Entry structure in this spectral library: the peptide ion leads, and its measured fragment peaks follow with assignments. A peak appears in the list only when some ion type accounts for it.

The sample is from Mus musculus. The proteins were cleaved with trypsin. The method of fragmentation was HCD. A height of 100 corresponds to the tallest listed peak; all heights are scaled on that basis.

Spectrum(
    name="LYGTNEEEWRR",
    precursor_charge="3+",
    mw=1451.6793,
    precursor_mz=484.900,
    m_z=[136.076,175.119,221.092,249.160,259.153,388.196,579.769,580.266,588.773,629.316,670.305,758.357],
    i=[100,24,5,43,4,5,5,5,93,4,49,4],
    annotation=["immonium Y","y1","internal YG","a2","y3^2+","y5^2+","y9-H2O^2+","y9-NH3^2+","y9^2+","y4-NH3","y10^2+","y5-NH3"]
)
P(correct): 99%

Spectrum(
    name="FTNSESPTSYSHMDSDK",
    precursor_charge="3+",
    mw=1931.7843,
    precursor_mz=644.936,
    m_z=[110.072,120.081,129.102,136.076,147.113,221.129,231.114,249.124,349.171,356.141,595.241,634.268,677.785,732.301,819.333,1069.425,1170.474,1267.526,1553.603],
    i=[7,100,14,9,31,45,9,10,9,11,22,10,8,11,14,23,12,42,8],
    annotation=["immonium H","immonium F","y1-H2O","immonium Y","y1","a2","b2-H2O","b2","y3","internal SHM","y5","y11^2+","y12^2+","y6","y7","y9","y10","y11","y14-NH3"]
)
P(correct): 99%

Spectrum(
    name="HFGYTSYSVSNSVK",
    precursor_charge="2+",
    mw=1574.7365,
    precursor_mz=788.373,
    m_z=[110.072,120.081,129.102,130.086,136.076,147.113,202.082,246.181,257.140,285.135,324.146,333.213,342.156,447.257,477.225,505.218,534.289,633.357,693.302,720.392,856.359,883.452,925.379,943.394,970.483,1024.453,1042.464,1071.536,1234.594,1291.616,1330.572,1438.679,1439.687],
    i=[100,7,11,10,11,15,7,8,81,74,11,7,6,8,8,9,24,8,5,12,3,7,9,4,12,7,7,16,3,34,3,16,17],
    annotation=["immonium H","immonium F","y1-H2O","y1-NH3","immonium Y","y1","internal SN","y2","a2","b2","b3-H2O","y3","b3","y4","a4","b4","y5","y6","b6","y7","b7","y8","b8-H2O","b8","y9","b9-H2O","b9","y10","y11","y12","b12","y13","y13 isotope"]
)
P(correct): 99%